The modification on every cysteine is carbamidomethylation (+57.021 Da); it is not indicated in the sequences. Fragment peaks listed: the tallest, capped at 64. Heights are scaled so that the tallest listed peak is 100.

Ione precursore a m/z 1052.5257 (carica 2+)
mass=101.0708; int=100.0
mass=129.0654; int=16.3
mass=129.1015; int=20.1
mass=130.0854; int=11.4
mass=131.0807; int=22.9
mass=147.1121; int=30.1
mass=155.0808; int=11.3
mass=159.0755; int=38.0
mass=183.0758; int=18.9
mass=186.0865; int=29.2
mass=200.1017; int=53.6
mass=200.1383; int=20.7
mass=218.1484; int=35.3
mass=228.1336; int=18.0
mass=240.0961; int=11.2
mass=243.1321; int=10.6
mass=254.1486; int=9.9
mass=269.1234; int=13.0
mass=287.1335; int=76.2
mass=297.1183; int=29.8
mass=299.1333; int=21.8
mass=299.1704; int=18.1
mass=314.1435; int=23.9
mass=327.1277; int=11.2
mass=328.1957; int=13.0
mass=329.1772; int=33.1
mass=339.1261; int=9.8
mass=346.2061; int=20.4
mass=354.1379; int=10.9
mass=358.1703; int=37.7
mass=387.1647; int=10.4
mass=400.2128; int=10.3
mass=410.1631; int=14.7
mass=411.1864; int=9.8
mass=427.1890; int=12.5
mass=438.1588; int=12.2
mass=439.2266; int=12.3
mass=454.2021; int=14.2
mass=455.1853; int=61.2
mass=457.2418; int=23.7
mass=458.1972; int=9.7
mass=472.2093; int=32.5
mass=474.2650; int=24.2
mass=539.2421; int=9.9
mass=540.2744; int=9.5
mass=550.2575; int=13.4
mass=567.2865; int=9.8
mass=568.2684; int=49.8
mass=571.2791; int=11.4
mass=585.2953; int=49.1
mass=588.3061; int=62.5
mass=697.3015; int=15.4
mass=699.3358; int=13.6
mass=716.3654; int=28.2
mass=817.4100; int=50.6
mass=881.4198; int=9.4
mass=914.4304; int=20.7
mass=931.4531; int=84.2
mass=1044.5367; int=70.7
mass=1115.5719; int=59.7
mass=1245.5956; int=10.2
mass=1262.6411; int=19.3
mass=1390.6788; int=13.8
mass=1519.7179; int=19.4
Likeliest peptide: SAQANLEQFALNTQNQQAK (confidence 0.99)
Error: +1.1 ppm
Peak annotations:
mass=101.0708; int=100.0; ion=imm. Q
mass=129.0654; int=16.3; ion=none
mass=129.1015; int=20.1; ion=y(1)-H2O
mass=130.0854; int=11.4; ion=y(1)-NH3
mass=131.0807; int=22.9; ion=a(2)
mass=147.1121; int=30.1; ion=y(1)
mass=155.0808; int=11.3; ion=none
mass=159.0755; int=38.0; ion=b(2)
mass=183.0758; int=18.9; ion=none
mass=186.0865; int=29.2; ion=internal AN
mass=200.1017; int=53.6; ion=internal AQ
mass=200.1383; int=20.7; ion=y(2)-H2O
mass=218.1484; int=35.3; ion=y(2)
mass=228.1336; int=18.0; ion=internal NL
mass=240.0961; int=11.2; ion=none
mass=243.1321; int=10.6; ion=internal LE
mass=254.1486; int=9.9; ion=none
mass=269.1234; int=13.0; ion=b(3)-H2O
mass=287.1335; int=76.2; ion=b(3)
mass=297.1183; int=29.8; ion=none
mass=299.1333; int=21.8; ion=none
mass=299.1704; int=18.1; ion=internal ANL
mass=314.1435; int=23.9; ion=internal QAN
mass=327.1277; int=11.2; ion=none
mass=328.1957; int=13.0; ion=y(3)-H2O
mass=329.1772; int=33.1; ion=y(3)-NH3
mass=339.1261; int=9.8; ion=none
mass=346.2061; int=20.4; ion=y(3)
mass=354.1379; int=10.9; ion=none
mass=358.1703; int=37.7; ion=b(4)
mass=387.1647; int=10.4; ion=none
mass=400.2128; int=10.3; ion=none
mass=410.1631; int=14.7; ion=none
mass=411.1864; int=9.8; ion=none
mass=427.1890; int=12.5; ion=none
mass=438.1588; int=12.2; ion=none
mass=439.2266; int=12.3; ion=none
mass=454.2021; int=14.2; ion=b(5)-H2O
mass=455.1853; int=61.2; ion=b(5)-NH3
mass=457.2418; int=23.7; ion=y(4)-NH3
mass=458.1972; int=9.7; ion=internal NTQN
mass=472.2093; int=32.5; ion=b(5)
mass=474.2650; int=24.2; ion=y(4)
mass=539.2421; int=9.9; ion=none
mass=540.2744; int=9.5; ion=none
mass=550.2575; int=13.4; ion=none
mass=567.2865; int=9.8; ion=b(6)-H2O
mass=568.2684; int=49.8; ion=b(6)-NH3
mass=571.2791; int=11.4; ion=y(5)-NH3
mass=585.2953; int=49.1; ion=b(6)
mass=588.3061; int=62.5; ion=y(5)
mass=697.3015; int=15.4; ion=none
mass=699.3358; int=13.6; ion=y(6)-NH3
mass=716.3654; int=28.2; ion=y(6)
mass=817.4100; int=50.6; ion=y(7)
mass=881.4198; int=9.4; ion=none
mass=914.4304; int=20.7; ion=y(8)-NH3
mass=931.4531; int=84.2; ion=y(8)
mass=1044.5367; int=70.7; ion=y(9)
mass=1115.5719; int=59.7; ion=y(10)
mass=1245.5956; int=10.2; ion=none
mass=1262.6411; int=19.3; ion=y(11)
mass=1390.6788; int=13.8; ion=none
mass=1519.7179; int=19.4; ion=none

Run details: enzyme=trypsin. Acquisition was done on Q Exactive. Charge deconvolution was applied to those fragments whose charge was readable.